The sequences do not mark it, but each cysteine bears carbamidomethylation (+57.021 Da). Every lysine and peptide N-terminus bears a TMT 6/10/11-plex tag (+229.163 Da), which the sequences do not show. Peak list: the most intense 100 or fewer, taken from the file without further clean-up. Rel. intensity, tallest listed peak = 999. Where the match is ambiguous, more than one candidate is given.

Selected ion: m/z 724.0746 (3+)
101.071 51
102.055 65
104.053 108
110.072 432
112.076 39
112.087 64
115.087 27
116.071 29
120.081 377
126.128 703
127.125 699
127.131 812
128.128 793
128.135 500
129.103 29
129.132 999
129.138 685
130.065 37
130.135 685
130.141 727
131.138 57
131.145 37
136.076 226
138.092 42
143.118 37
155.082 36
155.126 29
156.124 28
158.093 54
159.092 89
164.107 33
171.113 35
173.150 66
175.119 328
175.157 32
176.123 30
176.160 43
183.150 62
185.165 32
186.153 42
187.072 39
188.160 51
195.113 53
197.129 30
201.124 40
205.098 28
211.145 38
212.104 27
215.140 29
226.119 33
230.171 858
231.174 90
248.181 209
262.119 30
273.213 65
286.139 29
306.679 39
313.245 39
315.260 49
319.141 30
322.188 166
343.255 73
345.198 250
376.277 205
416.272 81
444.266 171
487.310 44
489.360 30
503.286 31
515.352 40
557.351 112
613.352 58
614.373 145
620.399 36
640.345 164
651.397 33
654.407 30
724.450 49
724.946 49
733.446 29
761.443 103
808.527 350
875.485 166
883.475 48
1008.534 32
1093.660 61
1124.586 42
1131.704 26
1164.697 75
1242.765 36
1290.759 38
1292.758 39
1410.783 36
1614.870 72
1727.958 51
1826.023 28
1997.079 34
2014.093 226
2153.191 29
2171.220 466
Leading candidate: DVIGFNMAGLDYLKR (confidence 99%)
Molecular formula: C93[13C]8H162N22[15N]2O26S | Calculated monoisotopic mass: 2169.2022 Da | Precursor error: -0.1 ppm | Explained intensity: 71% | Bond coverage: 10 of 14 | Source protein: WD repeat-containing protein 3 (WDR3, Q9UNX4) | Neutral mass: 2169.202 Da
Annotation: 104.053: immonium M, 112.087: immonium R-17, 120.081: immonium F, 126.128: tag reporter, 127.125: tag reporter, 127.131: tag reporter, 128.128: tag reporter, 128.135: tag reporter, 129.132: tag reporter, 129.138: tag reporter, 130.135: tag reporter, 130.141: tag reporter, 131.138: tag reporter, 131.145: tag reporter, 136.076: immonium Y, 158.093: y1-17, 175.119: y1, 176.123: y1 M+1, 230.171: intact tag, 231.174: intact tag M+1, 286.139: GLD internal, 319.141: GFN internal, 345.198: b1, 416.272: a2, 444.266: b2, 515.352: y2-17, 557.351: b3, 614.373: b4, 733.446: a5, 761.443: b5, 808.527: y4, 875.485: b6, 1093.660: y7, 1164.697: y8, 1826.023: y14

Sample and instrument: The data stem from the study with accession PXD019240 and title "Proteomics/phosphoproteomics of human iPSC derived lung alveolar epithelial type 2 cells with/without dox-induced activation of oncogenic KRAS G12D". This sample is of Homo sapiens origin. The sample: strain: iPSC line with NKX2-1 GFP and SFTPC tdTomato reporters; material: iPSC-derived alveolar epithelial type 2 cells; genotype: doxycycline-inducible KRAS G12D in AAVS1; extract: whole proteome; tmt mix: doxycycline vs vehicle. The protease used was trypsin. For these measurements the instrument was Q Exactive HF-X. The peak lists were processed by MaxQuant, which moves fragments of known charge to their 1+ m/z.